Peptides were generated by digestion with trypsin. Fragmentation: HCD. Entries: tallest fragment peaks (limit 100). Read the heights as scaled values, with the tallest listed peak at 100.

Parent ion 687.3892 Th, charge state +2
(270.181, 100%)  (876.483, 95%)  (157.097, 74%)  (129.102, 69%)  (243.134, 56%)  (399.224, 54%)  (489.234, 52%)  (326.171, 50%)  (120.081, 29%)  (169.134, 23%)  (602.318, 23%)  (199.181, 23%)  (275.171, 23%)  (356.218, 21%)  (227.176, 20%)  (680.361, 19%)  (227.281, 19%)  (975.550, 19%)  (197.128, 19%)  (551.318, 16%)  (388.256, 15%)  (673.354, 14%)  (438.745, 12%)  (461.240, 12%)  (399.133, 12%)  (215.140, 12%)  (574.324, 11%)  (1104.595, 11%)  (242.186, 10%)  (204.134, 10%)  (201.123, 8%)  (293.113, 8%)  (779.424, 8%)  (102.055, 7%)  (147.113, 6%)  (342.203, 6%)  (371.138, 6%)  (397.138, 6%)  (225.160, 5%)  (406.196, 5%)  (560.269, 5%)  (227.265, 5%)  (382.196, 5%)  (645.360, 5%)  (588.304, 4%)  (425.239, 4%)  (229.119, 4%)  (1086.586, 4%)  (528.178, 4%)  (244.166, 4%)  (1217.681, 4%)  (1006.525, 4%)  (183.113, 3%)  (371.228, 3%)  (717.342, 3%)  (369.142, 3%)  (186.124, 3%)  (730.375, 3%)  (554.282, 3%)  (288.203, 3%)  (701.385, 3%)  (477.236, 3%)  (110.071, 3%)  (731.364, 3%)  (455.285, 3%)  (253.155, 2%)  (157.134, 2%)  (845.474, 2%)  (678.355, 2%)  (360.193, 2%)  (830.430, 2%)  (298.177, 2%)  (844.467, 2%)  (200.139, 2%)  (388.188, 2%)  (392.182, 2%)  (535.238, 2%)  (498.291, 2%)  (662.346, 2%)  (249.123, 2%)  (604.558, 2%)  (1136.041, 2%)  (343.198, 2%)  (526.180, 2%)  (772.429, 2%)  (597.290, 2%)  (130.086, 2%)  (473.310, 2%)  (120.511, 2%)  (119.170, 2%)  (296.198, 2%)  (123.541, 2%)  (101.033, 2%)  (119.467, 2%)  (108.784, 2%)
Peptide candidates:
1. (+43.01)-LIEVPVEYIAGK | 0.85
Mods: carbamylation on the N-terminus
Elemental formula: C64H104N14O19
Calculated mass: 1372.7602 Da
Explained intensity: 76%
Bond coverage: 11 of 11
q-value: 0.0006
Ion assignments: imm(E) at 102.055, a1 at 129.102, y1-NH3 at 130.086, y1 at 147.113, b1 at 157.097, internal VP-CO at 169.134, y2-H2O at 186.124, internal VP at 197.128, internal EV-CO at 201.123, y2 at 204.134, internal IE-CO at 215.140, internal EV at 229.119, a2 at 242.186, internal IE at 243.134, b2 at 270.181, y3 at 275.171, internal EY at 293.113, internal VPV at 296.198, internal EVP at 326.171, internal IEV at 342.203, a3 at 371.228, internal EYI-H2O at 388.188, y4 at 388.256, internal VEY at 392.182, b3 at 399.224, internal EYI at 406.196, internal EVPV at 425.239, y8 2+ at 438.745, internal EYIA at 477.236, internal PVEY at 489.234, b4 at 498.291, y5 at 551.318, internal PVEYI at 602.318, y6-H2O at 662.346, internal PVEYIA at 673.354, y6 at 680.361, y7 at 779.424, y8 at 876.483, y9 at 975.550, y10-H2O at 1086.586, y10 at 1104.595, y11 at 1217.681